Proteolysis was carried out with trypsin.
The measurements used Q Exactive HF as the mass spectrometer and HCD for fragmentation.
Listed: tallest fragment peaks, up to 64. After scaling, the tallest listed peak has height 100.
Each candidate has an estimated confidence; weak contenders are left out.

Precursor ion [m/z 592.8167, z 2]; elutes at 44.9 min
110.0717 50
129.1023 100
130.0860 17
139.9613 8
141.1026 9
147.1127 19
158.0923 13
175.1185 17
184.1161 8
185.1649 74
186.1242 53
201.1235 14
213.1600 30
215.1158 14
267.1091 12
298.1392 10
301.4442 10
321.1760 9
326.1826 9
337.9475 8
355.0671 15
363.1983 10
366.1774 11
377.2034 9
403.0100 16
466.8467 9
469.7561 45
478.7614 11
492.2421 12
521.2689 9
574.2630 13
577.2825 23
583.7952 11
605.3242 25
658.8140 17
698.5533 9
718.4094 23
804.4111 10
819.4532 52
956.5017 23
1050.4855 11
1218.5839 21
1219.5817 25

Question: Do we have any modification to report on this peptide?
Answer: No, there is none to report.

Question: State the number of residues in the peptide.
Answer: Its length is 10 residues.

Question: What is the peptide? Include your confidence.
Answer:
1) VEHTLLETSR	0.99

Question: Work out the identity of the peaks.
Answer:
mz,ion
110.0717,imm H
158.0923,y1-NH3
175.1185,y1
201.1235,a2
363.1983,y3
366.1774,b3
469.7561,y8-H2O 2+
478.7614,y8 2+
492.2421,y4
605.3242,y5
718.4094,y6
819.4532,y7

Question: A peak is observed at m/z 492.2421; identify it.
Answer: The ion y4 accounts for m/z 492.2421: the last 4 residues (ETSR), charge 1+.

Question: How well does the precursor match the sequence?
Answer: Computed m/z 592.8171, giving -0.7 ppm error.

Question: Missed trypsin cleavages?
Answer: None present.